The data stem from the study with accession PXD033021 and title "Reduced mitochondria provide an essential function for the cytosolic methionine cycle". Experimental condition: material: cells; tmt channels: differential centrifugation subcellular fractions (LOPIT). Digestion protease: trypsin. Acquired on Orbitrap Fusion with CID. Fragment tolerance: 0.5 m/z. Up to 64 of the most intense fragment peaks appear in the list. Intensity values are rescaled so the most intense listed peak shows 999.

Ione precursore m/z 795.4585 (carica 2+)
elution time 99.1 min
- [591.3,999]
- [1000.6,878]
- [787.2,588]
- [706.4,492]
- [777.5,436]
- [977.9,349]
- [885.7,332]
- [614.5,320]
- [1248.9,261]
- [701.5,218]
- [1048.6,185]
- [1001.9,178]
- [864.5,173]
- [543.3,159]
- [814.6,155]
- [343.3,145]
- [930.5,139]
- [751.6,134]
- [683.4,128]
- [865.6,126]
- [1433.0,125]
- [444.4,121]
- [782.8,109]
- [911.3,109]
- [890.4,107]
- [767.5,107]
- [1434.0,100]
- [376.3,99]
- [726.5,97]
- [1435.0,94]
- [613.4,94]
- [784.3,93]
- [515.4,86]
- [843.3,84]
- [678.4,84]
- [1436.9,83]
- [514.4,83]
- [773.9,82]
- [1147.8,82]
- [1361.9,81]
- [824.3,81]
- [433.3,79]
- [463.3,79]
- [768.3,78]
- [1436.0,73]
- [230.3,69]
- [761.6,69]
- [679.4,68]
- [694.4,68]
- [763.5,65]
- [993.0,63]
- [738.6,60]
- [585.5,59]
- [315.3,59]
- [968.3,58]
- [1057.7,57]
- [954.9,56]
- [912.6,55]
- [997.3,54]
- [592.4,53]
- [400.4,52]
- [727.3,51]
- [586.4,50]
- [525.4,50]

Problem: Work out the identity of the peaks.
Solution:
  376.3 y1 +K[+229.1629]
  433.3 y2 +G
  678.4 y5 +GGM
  864.5 y7 +GE
  977.9 y8 +I
  343.3 b1 +[+229.1629]-L
  400.4 b2 +G
  514.4 b3 +N
  613.4 b4 +V
  726.5 b5 +I
  315.3 a1
  585.5 a4
  727.3 b5 M+1

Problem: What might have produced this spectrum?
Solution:
#1 [+229.1629]-LGNVIGEGGMGK[+229.1629] [high, 99%]

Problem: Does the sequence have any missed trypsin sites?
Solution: No site was missed.

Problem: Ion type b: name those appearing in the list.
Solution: b1, b2, b3, b4 and b5.

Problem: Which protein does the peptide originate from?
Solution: CBL-interacting serine/threonine-protein kinase 15 (PAPYR_2777, A0ABQ8UP48), residues 31 to 42.

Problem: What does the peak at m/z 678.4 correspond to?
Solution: Identity of m/z 678.4: y5 - the last 5 residues (GGMGK), charge 1+.